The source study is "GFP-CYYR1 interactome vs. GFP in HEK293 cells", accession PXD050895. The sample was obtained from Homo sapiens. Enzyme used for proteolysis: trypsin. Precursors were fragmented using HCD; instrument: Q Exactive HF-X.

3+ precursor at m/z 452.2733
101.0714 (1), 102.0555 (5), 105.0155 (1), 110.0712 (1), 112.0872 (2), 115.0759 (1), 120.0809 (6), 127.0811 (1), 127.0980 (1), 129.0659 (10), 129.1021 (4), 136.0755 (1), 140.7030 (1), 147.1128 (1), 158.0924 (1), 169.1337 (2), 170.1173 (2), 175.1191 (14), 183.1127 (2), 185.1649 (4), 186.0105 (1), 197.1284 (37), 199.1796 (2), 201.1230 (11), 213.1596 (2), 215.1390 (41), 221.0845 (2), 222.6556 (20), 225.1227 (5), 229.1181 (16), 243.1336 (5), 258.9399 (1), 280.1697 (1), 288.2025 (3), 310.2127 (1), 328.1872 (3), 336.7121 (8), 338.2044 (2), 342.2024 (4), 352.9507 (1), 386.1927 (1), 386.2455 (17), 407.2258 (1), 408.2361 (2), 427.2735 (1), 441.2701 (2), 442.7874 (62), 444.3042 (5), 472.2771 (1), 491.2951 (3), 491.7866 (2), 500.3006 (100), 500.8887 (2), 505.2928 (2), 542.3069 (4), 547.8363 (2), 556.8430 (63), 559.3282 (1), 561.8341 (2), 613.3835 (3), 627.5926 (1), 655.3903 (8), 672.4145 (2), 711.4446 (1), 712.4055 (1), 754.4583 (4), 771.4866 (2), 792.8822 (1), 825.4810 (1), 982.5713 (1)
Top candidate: EIIDLVLDRIR
Confidence in the match: confident
Mods: none
Molecular formula: C60H107N17O18
Theoretical neutral mass: 1353.7980 Da
Precursor error: +0.1 ppm
Share of listed intensity explained: 81%
Backbone bonds with an ion: 10 of 10
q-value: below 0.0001
Precursor neutral mass: 1353.798 Da
Peaks accounted for: y1 at 175.1191 | y2 at 288.2025 | y3 at 444.3042 | y3^2+ at 222.6556 | y4 at 559.3282 | y4^2+ at 280.1697 | y5 at 672.4145 | y5^2+ at 336.7121 | y6 at 771.4866 | y6^2+ at 386.2455 | y7^2+ at 442.7874 | y8^2+ at 500.3006 | y9^2+ at 556.8430 | y10^2+ at 613.3835 | b2 at 243.1336 | y1-17 at 158.0924 | y3-17 at 427.2735 | y4-17 at 542.3069 | y5-17 at 655.3903 | y6-17 at 754.4583 | y8-17 at 982.5713 | y8-18^2+ at 491.2951 | y8-17^2+ at 491.7866 | y9-18^2+ at 547.8363 | b2-18 at 225.1227 | b3-18 at 338.2044 | a1 at 102.0555 | a2 at 215.1390 | int LV-28 at 185.1649 | int ID-28 at 201.1230 | int LV at 213.1596 | int ID at 229.1181 | int DLV at 328.1872 | int IID at 342.2024 | int IDLV at 441.2701 | R-17 immonium at 112.0872